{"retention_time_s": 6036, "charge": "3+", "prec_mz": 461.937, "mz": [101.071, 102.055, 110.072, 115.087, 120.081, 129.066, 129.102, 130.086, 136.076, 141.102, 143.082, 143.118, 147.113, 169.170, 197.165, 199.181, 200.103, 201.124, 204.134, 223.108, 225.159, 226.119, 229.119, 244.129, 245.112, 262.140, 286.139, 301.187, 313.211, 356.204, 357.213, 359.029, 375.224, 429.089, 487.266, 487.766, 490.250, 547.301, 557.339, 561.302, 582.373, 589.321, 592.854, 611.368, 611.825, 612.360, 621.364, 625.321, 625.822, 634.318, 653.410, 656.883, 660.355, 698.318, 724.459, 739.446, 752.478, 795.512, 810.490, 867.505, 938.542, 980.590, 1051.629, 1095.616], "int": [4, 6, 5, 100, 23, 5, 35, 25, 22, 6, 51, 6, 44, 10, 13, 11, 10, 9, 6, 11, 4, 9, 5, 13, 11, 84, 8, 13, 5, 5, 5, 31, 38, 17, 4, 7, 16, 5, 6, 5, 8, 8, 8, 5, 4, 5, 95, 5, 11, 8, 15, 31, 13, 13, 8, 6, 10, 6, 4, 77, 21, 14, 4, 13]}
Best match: AAGAARIIAVDIN(deam)K
Chance of being right: 0.99
Mods: deamidation on N13
Formula: C60H106N18O19
Explained intensity: 59%
Bonds covered: 11 of 13
Order not shown by the fragments: A5-I7
Marked peaks:
int AG-CO	101.071
a2+	115.087
int AG	129.066
y1-H2O+	129.102
y1-NH3+	130.086
b2+	143.082
y1+	147.113
b3+	200.103
int DI-CO	201.124
int DI	229.119
y2-H2O+	244.129
y2-NH3+	245.112
y2+	262.140
int AVD	286.139
int GAAR	356.204
y3-H2O+	357.213
y3+	375.224
y4+	490.250
y10++	557.339
y5+	589.321
y11++	592.854
b7+	611.368
y12-H2O++	612.360
y12++	621.364
y13++	656.883
y6+	660.355

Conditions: The sample comes from Homo sapiens. Conditions of this sample: method: Q Exactive, LC-MS/MS. Digested with trypsin. MS/MS fragmentation: HCD.